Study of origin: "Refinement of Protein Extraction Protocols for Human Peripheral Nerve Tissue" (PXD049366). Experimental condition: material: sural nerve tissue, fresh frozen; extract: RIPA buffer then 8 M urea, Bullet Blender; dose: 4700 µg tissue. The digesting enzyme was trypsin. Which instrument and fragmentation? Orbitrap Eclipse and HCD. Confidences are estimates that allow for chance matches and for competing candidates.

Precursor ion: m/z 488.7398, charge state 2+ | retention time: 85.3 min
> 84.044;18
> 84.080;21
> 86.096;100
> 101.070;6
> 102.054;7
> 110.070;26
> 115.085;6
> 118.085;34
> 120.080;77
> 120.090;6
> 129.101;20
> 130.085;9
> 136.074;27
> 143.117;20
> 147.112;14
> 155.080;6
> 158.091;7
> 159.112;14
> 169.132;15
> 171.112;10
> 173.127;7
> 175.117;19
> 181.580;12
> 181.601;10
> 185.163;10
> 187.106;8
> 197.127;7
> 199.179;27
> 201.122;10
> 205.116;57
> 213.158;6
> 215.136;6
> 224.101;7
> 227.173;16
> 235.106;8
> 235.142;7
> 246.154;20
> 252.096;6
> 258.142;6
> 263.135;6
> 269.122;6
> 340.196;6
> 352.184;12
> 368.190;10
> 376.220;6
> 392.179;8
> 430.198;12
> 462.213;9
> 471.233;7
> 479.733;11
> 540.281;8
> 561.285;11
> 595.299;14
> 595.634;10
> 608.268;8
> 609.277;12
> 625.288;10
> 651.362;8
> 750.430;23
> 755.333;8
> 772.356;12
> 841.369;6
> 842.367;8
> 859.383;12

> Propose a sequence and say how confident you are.
NGPVEGAFSV
Probability: 99%
Lower-ranked matches: none

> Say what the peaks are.
84.044 = immonium E-H2O, 102.054 = immonium E, 118.085 = y1, 120.080 = immonium F, 187.106 = y2-H2O, 205.116 = y2, 252.096 = b3-NH3, 269.122 = b3, 340.196 = a4, 352.184 = y3, 368.190 = b4, 479.733 = parent-H2O++, 609.277 = y6, 625.288 = b7, 755.333 = b8-NH3, 772.356 = b8, 841.369 = b9-H2O, 842.367 = b9-NH3, 859.383 = b9

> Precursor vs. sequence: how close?
The error is -1.1 ppm, given a calculated m/z of 488.7404.

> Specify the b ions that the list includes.
b3, b4, b7, b8 and b9.

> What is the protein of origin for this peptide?
Cathepsin B (CTSB, P07858), residues 246 to 255.

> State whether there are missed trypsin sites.
Zero.